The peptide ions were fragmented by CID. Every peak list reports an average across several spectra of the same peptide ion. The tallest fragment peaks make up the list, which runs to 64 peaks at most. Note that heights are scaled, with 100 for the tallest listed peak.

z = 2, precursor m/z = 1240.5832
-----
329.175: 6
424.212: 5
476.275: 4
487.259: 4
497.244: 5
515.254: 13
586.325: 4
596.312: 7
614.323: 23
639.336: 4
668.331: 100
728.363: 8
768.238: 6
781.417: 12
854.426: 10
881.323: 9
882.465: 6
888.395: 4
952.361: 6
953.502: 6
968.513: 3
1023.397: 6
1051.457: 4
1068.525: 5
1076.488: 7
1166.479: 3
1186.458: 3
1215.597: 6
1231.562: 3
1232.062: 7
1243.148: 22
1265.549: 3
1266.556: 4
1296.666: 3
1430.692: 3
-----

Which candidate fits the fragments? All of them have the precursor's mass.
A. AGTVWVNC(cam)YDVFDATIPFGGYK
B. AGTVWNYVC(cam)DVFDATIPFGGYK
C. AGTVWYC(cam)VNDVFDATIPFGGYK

A

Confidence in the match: 0.99
Peak assignments: 329.18 b(4), 424.21 y(4), 487.26 a(5), 497.24 b(5)-H2O, 515.25 b(5), 586.33 a(6), 596.31 b(6)-H2O, 614.32 b(6), 668.33 y(6), 728.36 b(7), 781.42 y(7), 882.47 y(8), 888.40 b(8), 953.50 y(9), 1051.46 b(9), 1068.53 y(10), 1076.49 y(18)²⁺, 1166.48 b(10), 1215.60 y(11), 1231.56 prec-H2O²⁺, 1232.06 prec-NH3²⁺, 1265.55 b(11), 1266.56 b(11)+i, 1296.67 y(12)-H2O